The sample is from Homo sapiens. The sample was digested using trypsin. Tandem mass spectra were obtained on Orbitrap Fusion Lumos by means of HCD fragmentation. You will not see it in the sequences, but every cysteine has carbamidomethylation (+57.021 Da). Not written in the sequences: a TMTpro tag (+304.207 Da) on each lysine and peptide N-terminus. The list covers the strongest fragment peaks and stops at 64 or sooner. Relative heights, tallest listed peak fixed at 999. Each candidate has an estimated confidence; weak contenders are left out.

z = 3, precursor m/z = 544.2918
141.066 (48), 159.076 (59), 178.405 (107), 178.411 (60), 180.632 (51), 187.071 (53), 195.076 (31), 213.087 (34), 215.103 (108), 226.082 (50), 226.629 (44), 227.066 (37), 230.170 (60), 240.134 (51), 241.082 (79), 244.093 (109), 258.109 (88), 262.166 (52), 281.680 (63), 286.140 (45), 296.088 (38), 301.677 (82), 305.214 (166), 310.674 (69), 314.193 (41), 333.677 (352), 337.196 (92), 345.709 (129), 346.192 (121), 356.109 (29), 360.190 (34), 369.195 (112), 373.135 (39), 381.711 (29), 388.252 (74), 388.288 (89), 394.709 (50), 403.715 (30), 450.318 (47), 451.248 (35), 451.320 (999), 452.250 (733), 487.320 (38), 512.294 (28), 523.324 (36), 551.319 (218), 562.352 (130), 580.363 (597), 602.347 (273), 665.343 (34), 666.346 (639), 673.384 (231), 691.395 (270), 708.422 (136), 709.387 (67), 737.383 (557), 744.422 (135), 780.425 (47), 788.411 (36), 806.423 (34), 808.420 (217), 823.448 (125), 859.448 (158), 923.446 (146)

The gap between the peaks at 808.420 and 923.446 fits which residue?
With a residue mass of 115.027, aspartate (D) matches the gap of 115.026.

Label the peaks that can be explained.
mz,ion
451.320,y1 +K
580.363,y2 +E
708.422,y3 +Q
823.448,y4 +D
452.250,b1 +M(+15.99)
551.319,b2 +V
666.346,b3 +D
737.383,b4 +A
808.420,b5 +A
923.446,b6 +D
562.352,y2-H2O
281.680,y2-H2O^2
691.395,y3-NH3
345.709,y3-H2O^2
806.423,y4-NH3
403.715,y4-NH3^2
487.320,b2-CH4SO
602.347,b3-CH4SO
673.384,b4-CH4SO
744.422,b5-CH4SO
859.448,b6-CH4SO
523.324,a2
709.387,a4
780.425,a5
159.076,int DA-CO
187.071,int DA
215.103,int VD
244.093,int DQ
258.109,int QE
286.140,int VDA
373.135,int DQE
305.214,cleaved tag

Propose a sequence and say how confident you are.
M(+15.99)VDAADQEK - 0.99

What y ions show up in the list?
y1, y2, y3 and y4.

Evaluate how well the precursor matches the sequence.
The deviation from the calculated m/z of 544.2916 is +0.4 ppm.

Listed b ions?
b1, b2, b3, b4, b5 and b6.